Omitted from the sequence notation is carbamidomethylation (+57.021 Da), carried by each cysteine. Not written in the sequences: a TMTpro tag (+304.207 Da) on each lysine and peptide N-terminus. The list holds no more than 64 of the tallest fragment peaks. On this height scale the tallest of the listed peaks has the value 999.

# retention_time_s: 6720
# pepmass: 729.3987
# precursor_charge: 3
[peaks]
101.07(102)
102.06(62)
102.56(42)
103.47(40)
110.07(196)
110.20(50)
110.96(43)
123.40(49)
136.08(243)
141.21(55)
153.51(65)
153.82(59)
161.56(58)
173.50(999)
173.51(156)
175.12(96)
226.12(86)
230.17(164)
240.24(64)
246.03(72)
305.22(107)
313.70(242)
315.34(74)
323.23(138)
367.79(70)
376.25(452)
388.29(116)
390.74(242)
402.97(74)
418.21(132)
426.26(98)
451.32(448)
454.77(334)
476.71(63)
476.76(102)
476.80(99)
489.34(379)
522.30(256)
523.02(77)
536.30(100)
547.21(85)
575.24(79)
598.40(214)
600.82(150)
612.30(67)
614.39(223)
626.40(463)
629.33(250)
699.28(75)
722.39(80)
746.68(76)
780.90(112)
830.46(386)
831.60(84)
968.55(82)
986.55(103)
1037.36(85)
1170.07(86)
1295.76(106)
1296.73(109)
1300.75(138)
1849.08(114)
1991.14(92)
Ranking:
* AIHPGAGYEGVSEYK - secure
Elemental formula: C87[13C]14H154N20[15N]4O29; Theoretical neutral mass: 2185.1665 Da; Backbone bonds with an ion: 13 of 14; Protein match: Dedicator of cytokinesis protein 5 (Dock5, B2RY04); Protein positions: 483-497; Taxon: Mus musculus
Ion assignments:
102.06,immonium E
110.07,immonium H
136.08,immonium Y
226.12,PGA internal
305.22,tag ion
313.70,b3²⁺
376.25,b1
390.74,b5²⁺
426.26,b6²⁺
451.32,y1
454.77,b7²⁺
489.34,b2
536.30,b8²⁺
598.40,a3
600.82,b9²⁺
614.39,y2
626.40,b3
629.33,b10²⁺
722.39,b12²⁺
780.90,y12²⁺
830.46,y4
968.55,y6-H2O
986.55,y6

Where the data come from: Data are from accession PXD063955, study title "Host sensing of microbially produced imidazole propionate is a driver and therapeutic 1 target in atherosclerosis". The sample was obtained from Mus musculus. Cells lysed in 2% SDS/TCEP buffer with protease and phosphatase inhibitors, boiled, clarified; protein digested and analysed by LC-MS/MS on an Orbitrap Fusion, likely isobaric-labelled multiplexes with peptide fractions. Cleaved with trypsin. Data were collected with HCD fragmentation on Orbitrap Fusion.